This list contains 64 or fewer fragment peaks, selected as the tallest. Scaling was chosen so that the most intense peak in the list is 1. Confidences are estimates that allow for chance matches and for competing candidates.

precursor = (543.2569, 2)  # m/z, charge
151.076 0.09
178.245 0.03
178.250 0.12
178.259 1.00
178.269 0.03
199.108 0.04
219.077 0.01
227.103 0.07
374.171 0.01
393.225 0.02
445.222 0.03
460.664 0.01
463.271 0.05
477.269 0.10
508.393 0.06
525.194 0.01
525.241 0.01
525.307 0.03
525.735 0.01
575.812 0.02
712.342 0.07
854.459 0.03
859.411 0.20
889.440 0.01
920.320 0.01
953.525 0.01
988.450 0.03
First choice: PEFGDFARF (0.99)
PTMs: none; Molecular formula: C52H68N12O14; Calculated monoisotopic mass: 1084.4978 Da; Mass error: +1.3 ppm; Explained intensity: 21%; Bond coverage: 4 of 8; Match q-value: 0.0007; From protein: HLA class II histocompatibility antigen, DO alpha chain (HLA-DOA, P06340); Species: Homo sapiens; Measured neutral mass: 1084.499 Da; Residues the ladder does not order: G4-F6, A7-F9
Interpreted peaks: a2 199.11; b2 227.10; b3 374.17; y3 393.23; y6 712.34; y7 859.41; y8 988.45

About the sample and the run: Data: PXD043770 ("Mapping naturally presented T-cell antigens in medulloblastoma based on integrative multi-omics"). Sample from Homo sapiens. Conditions of this sample: material: brain tumor tissue; clinical group: medulloblastoma; extract: HLA class I immunoprecipitation (W6/32). No protease was used to prepare these peptides. Tandem mass spectra were obtained on Orbitrap Fusion Lumos by means of CID fragmentation.